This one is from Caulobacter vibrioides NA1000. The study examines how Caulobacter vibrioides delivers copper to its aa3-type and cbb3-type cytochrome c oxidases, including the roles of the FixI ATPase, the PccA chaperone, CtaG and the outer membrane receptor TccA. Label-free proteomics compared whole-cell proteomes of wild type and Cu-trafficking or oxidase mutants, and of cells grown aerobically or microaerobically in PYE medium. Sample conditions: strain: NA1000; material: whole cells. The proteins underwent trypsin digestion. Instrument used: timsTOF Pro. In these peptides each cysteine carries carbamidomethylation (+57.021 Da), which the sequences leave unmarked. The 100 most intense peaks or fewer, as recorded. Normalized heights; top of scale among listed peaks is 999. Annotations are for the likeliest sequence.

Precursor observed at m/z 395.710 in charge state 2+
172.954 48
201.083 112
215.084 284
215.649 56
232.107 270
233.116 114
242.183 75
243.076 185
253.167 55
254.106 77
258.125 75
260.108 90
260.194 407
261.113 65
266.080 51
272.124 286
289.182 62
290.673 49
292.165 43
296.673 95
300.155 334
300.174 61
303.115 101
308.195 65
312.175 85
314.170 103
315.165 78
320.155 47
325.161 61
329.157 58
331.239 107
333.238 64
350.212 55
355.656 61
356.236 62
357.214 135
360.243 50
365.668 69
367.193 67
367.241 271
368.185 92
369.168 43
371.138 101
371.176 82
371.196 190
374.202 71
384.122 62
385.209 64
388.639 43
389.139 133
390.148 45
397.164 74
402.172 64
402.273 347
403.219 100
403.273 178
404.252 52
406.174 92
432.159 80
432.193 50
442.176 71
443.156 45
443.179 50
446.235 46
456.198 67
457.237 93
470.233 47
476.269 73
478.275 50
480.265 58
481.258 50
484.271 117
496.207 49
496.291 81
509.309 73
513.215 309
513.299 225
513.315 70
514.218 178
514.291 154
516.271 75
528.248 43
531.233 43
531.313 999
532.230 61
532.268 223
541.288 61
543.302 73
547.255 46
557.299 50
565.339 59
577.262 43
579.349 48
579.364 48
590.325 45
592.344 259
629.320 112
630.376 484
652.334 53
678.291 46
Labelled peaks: 260.194 [y(2) +IK], 331.239 [y(3) +A], 402.273 [y(4) +A], 531.313 [y(5) +E], 630.376 [y(6) +V], 260.108 [b(2) +CV], 531.233 [b(5) +EAA], 513.299 [y(5)-H2O], 514.291 [y(5)-NH3], 371.138 [b(3)-H2O], 442.176 [b(4)-H2O], 513.215 [b(5)-H2O], 232.107 [a(2)], 272.124 [internal EAA], 300.155 [internal VEA], 371.196 [internal VEAA], 385.209 [internal EAAI], 403.273 [y(4) M+1], 514.218 [b(5)-H2O M+1]
Best hit: CVEAAIK
Conf.: 0.98
Calculated monoisotopic mass: 789.4055 Da | Matched intensity: 43% | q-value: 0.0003 | Organism: Caulobacter vibrioides | Neutral mass: 789.405 Da | Order not fixed by the main ion series: I6-K7